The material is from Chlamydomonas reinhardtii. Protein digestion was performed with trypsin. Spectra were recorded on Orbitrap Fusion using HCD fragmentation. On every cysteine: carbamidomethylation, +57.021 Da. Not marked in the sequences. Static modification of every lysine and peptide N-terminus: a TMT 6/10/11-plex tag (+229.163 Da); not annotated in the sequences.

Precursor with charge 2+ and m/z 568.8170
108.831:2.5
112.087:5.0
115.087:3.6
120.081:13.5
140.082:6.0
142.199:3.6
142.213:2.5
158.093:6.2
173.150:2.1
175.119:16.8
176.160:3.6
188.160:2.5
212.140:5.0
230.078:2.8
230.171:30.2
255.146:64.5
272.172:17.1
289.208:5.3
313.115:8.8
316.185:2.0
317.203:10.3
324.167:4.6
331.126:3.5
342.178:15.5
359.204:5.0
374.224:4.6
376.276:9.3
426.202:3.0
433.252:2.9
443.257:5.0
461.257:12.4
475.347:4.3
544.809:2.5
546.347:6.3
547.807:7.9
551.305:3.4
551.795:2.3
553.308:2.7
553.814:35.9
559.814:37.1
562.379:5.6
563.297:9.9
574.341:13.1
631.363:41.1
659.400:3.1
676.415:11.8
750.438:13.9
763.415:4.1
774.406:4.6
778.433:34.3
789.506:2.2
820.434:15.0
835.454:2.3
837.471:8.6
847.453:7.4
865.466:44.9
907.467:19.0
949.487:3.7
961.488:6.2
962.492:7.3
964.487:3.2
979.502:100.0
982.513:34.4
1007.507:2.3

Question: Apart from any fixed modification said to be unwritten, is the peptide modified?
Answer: No modifications to list.

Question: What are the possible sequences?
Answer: SGSLGFSPR
Estimated confidence: 99%

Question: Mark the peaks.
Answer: 112.087 (immonium R-NH3) | 120.081 (immonium F) | 158.093 (y1-NH3) | 175.119 (y1) | 230.171 (intact tag) | 255.146 (y2-NH3) | 272.172 (y2) | 289.208 (a1) | 317.203 (b1) | 342.178 (y3-NH3) | 359.204 (y3) | 374.224 (b2) | 461.257 (b3) | 546.347 (a4) | 559.814 (precursor-H2O²⁺) | 563.297 (y5) | 574.341 (b4) | 631.363 (b5) | 750.438 (a6) | 763.415 (y7) | 778.433 (b6) | 820.434 (y8) | 837.471 (a7) | 847.453 (b7-H2O) | 865.466 (b7)

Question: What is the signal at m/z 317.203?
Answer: m/z 317.203 is assigned as b1, that is, the first residue (S), charge 1+.

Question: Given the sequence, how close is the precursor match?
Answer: Expected m/z 568.8167; deviation +0.5 ppm.

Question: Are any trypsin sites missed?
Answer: No, none.

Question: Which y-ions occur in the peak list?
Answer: y1, y2, y3, y5, y7 and y8.